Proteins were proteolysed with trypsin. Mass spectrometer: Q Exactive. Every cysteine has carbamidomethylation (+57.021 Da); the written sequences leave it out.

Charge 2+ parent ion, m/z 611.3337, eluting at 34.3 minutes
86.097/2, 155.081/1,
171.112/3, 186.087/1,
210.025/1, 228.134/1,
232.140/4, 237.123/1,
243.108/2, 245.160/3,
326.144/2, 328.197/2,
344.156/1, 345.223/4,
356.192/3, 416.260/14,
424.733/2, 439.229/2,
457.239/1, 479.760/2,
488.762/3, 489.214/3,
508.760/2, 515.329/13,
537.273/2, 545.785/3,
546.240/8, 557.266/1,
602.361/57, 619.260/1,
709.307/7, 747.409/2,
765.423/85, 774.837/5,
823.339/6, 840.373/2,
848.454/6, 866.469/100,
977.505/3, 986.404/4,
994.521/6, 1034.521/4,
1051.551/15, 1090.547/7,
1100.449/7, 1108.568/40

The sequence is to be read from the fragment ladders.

The precursor sits at m/z 611.3337 with charge 2+, so the neutral mass is 1220.653 Da.

y ions in order from the C-terminus, measured from water plus a proton (19.018):
y2 232.140: +213.122 = a mass that would fit G + R, or N + V
y3 345.223: +113.083 = L/I
y4 416.260: +71.037 = A
y5 515.329: +99.069 = V
y6 602.361: +87.032 = S
y7 765.423: +163.062 = Y
y8 866.469: +101.046 = T
y9 994.521: +128.052 = Q
y10 1051.551: +57.030 = G
y11 1108.568: +57.017 = G
The gap from the last y ion to the whole peptide (MH+) is 113.09, which corresponds to L/I

Starting from a proton (1.007), the b series reads from the N-terminus:
b2 171.112: +170.105 = a mass that would fit A + V, or G + L/I
b3 228.134: +57.022 = G
b4 356.192: +128.058 = Q
b5 457.239: +101.047 = T

Putting the steps together: LGGQTYSVAL<213.122>. This is not a full sequence. L is written for L/I.

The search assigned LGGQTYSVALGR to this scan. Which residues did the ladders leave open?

The gap of 213.122 is GR, calculated 213.123.
Its calculated mass is 1220.651 Da, and the precursor gives 1220.653.

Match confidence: confident, 99%
Peak labels: 86.097 = imm(L/I) | 171.112 = b2 | 186.087 = internal GQ | 228.134 = b3 | 232.140 = y2 | 243.108 = internal GGQ | 328.197 = y3-NH3 | 344.156 = internal GGQT | 345.223 = y3 | 356.192 = b4 | 416.260 = y4 | 424.733 = y8-H2O²⁺ | 439.229 = b5-H2O | 457.239 = b5 | 488.762 = y9-H2O²⁺ | 515.329 = y5 | 545.785 = y11-H2O²⁺ | 602.361 = y6 | 747.409 = y7-H2O | 765.423 = y7 | 848.454 = y8-H2O | 866.469 = y8 | 977.505 = y9-NH3 | 994.521 = y9 | 1034.521 = y10-NH3 | 1051.551 = y10 | 1108.568 = y11